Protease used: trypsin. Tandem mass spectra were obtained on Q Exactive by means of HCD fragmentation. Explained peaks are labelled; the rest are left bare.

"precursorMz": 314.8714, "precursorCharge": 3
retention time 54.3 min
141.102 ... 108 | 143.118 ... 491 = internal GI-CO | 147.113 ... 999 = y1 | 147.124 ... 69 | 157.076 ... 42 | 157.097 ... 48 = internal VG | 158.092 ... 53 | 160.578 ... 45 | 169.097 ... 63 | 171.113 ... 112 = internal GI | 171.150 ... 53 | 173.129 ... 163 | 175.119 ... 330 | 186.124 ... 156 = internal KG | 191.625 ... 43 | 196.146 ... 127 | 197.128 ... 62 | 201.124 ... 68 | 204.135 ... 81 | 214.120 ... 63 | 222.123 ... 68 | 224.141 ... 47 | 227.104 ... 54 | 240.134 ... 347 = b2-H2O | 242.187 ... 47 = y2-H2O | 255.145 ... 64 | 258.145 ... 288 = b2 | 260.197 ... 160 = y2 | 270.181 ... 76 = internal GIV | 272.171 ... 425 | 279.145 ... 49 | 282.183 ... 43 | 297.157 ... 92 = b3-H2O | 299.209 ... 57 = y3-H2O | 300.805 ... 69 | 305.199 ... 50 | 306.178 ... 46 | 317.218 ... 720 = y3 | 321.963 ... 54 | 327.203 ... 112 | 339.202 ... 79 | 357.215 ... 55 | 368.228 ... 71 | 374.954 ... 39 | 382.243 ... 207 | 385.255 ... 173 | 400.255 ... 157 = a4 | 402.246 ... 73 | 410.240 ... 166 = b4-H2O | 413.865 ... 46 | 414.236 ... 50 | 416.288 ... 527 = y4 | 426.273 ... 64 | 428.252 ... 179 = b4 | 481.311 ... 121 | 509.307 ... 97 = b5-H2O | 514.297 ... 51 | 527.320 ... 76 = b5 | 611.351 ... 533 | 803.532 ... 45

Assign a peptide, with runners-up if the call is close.
1. EKGIVVGIK [0.99]

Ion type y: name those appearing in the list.
y1, y2, y3 and y4.